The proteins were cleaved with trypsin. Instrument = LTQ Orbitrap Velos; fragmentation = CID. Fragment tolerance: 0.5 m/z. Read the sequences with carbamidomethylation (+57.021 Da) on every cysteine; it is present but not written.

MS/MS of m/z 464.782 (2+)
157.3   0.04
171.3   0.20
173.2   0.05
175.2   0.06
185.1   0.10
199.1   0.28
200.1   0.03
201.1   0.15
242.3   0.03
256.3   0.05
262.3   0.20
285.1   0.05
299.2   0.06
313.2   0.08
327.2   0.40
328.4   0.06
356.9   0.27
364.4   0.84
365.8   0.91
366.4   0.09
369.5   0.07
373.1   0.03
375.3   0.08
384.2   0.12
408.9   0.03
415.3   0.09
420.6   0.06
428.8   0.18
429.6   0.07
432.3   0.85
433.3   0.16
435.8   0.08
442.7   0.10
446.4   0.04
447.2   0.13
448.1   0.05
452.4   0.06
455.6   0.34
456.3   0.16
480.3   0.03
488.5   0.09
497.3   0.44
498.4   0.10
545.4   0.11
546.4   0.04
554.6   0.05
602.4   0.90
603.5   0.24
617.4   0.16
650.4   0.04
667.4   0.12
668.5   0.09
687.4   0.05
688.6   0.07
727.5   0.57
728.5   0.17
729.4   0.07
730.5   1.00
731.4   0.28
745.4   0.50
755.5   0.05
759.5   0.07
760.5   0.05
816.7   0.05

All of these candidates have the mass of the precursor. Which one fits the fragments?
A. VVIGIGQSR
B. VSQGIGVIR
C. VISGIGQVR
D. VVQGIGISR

VVQGIGISR, listed as D. Matched b and y ion counts: 10 for A, 2 for B, 3 for C and 15 for D.

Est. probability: 0.99
Assignments: 171.3 a2; 175.2 y1; 199.1 b2; 262.3 y2; 299.2 a3; 327.2 b3; 365.8 y7²⁺; 375.3 y3; 384.2 b4; 415.3 y4-NH3 or y8²⁺; 432.3 y4; 433.3 y4 13C; 455.6 precursor-H2O²⁺; 480.3 b5-NH3; 497.3 b5; 498.4 b5 13C; 545.4 y5; 546.4 y5 13C; 602.4 y6; 603.5 y6 13C; 650.4 b7-NH3; 667.4 b7; 730.5 y7; 731.4 y7 13C